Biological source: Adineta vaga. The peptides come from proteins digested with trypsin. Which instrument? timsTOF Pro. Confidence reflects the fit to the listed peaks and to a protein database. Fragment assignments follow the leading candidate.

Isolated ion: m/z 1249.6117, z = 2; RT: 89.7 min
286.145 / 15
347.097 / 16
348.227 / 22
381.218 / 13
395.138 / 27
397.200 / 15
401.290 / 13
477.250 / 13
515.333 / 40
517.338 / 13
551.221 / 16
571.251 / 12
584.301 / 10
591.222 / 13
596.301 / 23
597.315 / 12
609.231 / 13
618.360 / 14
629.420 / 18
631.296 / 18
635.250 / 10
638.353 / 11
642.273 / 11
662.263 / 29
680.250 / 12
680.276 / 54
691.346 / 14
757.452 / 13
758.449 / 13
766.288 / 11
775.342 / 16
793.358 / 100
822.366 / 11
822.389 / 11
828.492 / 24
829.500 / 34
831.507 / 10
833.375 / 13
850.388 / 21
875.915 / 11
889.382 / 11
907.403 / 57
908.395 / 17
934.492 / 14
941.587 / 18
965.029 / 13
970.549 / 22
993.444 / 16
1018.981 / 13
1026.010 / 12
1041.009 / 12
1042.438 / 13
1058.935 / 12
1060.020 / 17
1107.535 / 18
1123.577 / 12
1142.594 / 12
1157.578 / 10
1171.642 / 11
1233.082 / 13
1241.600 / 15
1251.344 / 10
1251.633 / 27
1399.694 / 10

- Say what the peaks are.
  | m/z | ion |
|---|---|
| 401.290 | y3 |
| 515.333 | y4 |
| 757.452 | y6 |
| 828.492 | y7 |
| 941.587 | y8 |
| 286.145 | b3 |
| 609.231 | b5 |
| 680.276 | b6 |
| 793.358 | b7 |
| 850.388 | b8 |
| 907.403 | b9 |
| 591.222 | b5-H2O |
| 662.263 | b6-H2O |
| 775.342 | b7-H2O |
| 889.382 | b9-H2O |
| 822.389 | a8 |
| 395.138 | YC(+57.02)A internal |

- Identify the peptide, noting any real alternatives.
  1. EGVYC(+57.02)ALGGPC(+57.02)YETIAEINLLR | secure